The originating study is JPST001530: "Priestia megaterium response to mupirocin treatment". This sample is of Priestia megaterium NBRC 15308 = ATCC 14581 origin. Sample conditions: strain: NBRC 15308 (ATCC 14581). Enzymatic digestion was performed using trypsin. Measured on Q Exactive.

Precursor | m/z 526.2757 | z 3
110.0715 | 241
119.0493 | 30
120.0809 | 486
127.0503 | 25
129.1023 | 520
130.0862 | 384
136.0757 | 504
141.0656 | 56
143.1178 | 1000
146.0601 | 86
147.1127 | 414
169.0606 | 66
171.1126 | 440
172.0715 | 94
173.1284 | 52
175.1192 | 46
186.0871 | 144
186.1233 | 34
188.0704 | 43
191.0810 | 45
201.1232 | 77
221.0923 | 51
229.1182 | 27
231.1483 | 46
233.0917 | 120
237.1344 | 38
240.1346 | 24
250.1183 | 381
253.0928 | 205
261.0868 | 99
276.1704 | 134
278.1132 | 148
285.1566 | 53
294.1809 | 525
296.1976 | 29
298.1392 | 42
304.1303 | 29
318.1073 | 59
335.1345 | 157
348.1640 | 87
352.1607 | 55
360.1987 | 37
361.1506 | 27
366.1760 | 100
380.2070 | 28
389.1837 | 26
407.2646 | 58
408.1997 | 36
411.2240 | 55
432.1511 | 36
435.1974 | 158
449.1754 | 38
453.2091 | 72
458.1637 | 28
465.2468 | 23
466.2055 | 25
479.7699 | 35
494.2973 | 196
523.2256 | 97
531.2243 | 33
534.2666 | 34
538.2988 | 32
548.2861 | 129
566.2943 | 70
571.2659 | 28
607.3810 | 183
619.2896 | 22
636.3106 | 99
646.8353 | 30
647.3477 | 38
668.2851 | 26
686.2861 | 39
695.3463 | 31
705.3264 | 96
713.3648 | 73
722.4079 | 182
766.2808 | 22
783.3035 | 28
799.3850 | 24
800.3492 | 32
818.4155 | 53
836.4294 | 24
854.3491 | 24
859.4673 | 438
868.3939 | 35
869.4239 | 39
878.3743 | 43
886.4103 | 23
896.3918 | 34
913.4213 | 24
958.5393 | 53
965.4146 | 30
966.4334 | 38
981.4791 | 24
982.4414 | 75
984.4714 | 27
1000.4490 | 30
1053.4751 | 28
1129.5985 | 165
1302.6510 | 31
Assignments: 110.0715 immonium H, 120.0809 immonium F, 129.1023 y1-H2O, 130.0862 y1-NH3, 136.0757 immonium Y, 143.1178 a2, 147.1127 y1, 171.1126 b2, 172.0715 int(GN), 173.1284 int(IS-CO), 186.0871 int(AN), 201.1232 int(IS), 221.0923 int(YG), 229.1182 int(DI), 237.1344 int(VH), 250.1183 int(NY-CO), 253.0928 int(HD), 276.1704 y2-H2O, 278.1132 int(NY), 285.1566 b3, 294.1809 y2, 335.1345 int(NYG), 352.1607 int(VHD), 366.1760 int(HDI), 407.2646 y3, 408.1997 int(GNVH), 449.1754 int(NYGN), 453.2091 int(HDIS), 465.2468 int(VHDI), 466.2055 int(NVHD), 479.7699 y8^2, 494.2973 y4, 607.3810 y5, 646.8353 y11^2, 695.3463 y12-NH3^2, 722.4079 y6, 859.4673 y7, 958.5393 y8, 1129.5985 y10
Peptide call: VANYGNVHDISIFK
Confidence in the match: 99%
Molecular formula: C72H109N19O21 | Theoretical neutral mass: 1575.8045 Da | Mass error: +0.5 ppm | Bonds covered: 11 of 13 | Protein match: ATP-dependent DNA helicase (pcrA, A0A0B6AB41) | Protein positions: 430-443 | Organism: Priestia megaterium | Neutral mass: 1575.805 Da | Residues whose order the peaks leave open: V1-A2, G5-N6